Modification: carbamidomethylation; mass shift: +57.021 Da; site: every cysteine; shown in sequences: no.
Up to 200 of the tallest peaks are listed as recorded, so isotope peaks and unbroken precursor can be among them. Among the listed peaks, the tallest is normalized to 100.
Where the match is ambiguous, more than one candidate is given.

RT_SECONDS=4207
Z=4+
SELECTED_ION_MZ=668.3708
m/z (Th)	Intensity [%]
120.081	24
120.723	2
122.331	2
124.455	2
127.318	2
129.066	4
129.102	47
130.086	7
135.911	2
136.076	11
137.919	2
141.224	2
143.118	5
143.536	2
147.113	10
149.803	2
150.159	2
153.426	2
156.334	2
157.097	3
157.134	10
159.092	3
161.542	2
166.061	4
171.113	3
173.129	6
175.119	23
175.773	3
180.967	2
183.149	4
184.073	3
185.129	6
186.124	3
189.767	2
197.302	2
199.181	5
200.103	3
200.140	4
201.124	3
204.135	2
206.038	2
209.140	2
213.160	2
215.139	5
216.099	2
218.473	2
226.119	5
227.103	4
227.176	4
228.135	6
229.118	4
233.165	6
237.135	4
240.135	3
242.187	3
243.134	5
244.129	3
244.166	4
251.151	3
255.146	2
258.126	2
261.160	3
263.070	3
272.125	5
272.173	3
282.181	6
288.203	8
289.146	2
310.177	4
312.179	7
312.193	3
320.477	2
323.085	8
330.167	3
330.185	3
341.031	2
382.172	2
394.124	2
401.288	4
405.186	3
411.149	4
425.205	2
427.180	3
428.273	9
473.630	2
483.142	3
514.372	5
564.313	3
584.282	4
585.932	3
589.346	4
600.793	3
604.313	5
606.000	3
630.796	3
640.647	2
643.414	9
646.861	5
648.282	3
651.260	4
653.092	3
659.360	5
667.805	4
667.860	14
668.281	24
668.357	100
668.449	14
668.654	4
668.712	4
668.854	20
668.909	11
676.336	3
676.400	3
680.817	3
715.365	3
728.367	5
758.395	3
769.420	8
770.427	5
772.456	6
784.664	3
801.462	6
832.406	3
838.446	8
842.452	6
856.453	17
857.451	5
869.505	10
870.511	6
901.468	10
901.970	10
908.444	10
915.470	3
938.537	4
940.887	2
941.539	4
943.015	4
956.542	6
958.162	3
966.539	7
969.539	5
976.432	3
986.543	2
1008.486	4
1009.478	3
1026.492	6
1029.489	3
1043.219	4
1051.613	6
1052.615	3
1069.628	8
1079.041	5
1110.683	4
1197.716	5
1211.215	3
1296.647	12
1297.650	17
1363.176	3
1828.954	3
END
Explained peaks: 175.12 y1, 288.20 y2, 401.29 y3, 514.37 y4, 643.41 y5, 772.46 y6, 869.51 y7, 956.54 y8, 1069.63 y9, 1197.72 y10, 185.13 b2, 769.42 b7, 856.45 b8, 969.54 b9, 901.47 b16²⁺, 1079.04 b19²⁺, 938.54 y8-H2O, 1051.61 y9-H2O, 842.45 y14-H2O²⁺, 312.18 b6-NH3²⁺, 838.45 b8-H2O, 728.37 b13-H2O²⁺, 157.13 a2, 941.54 a9, 330.17 internal ESL, 770.43 b7 isotope, 857.45 b8 isotope, 870.51 y7 isotope, 901.97 b16²⁺ isotope, 1052.62 y9-H2O isotope
Ranked matches:
1. ALLREGESLEDLM(ox)KLSPEELLLR (prob. 99%)
Modifications: oxidation on M13
Formula: C116H200N30O39S
Theoretical neutral mass: 2669.4310 Da
Matched intensity: 24%
Cleavages seen: 14 of 22
Neutral mass: 2669.454 Da
Residues the ladder does not order: A1-L2, L3-E7, E10-M13

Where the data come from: Sample: Homo sapiens. Recorded for this sample: clinical group: histologically normal; time: adult; material: natural killer cells; extract: basic reversed-phase peptide fractionation; method: basic reversed-phase fractionation, LTQ Orbitrap Elite; fraction: 17. How were the ions fragmented? By HCD.